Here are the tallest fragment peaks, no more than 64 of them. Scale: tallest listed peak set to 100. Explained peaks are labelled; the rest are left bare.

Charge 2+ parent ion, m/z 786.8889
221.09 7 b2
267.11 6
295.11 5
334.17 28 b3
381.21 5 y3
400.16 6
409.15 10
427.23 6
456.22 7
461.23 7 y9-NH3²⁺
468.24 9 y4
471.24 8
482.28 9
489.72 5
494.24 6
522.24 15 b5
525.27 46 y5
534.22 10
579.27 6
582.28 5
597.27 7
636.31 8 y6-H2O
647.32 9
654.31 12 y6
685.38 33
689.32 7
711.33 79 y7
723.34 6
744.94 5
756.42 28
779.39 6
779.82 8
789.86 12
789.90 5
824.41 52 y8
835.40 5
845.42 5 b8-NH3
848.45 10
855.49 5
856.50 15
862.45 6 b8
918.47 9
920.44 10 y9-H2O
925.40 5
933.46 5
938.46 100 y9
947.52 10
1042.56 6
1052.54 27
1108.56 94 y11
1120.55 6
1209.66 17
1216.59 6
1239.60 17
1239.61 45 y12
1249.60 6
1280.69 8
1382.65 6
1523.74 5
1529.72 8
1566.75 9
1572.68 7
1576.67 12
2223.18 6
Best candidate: GYIMGINLGEGSYAK
Estimated probability: 99%
PTMs: none; Calculated monoisotopic mass: 1571.7654 Da; Mass error: -1.4 ppm; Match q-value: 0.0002; Organism: Mus musculus; Observed mass: 1571.763 Da; Residues the ladder does not order: G1-Y2, Y13-K15

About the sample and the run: The specimen is from Mus musculus. Sample conditions: material: sperm from caudal epididymis; time: 8 weeks old; multiplexed genotypes: Tmem232 knockout and wild type. Protein cleavage by trypsin. Spectra were acquired on timsTOF Pro. Fragments with a clear isotope pattern were recalculated as singly charged ions.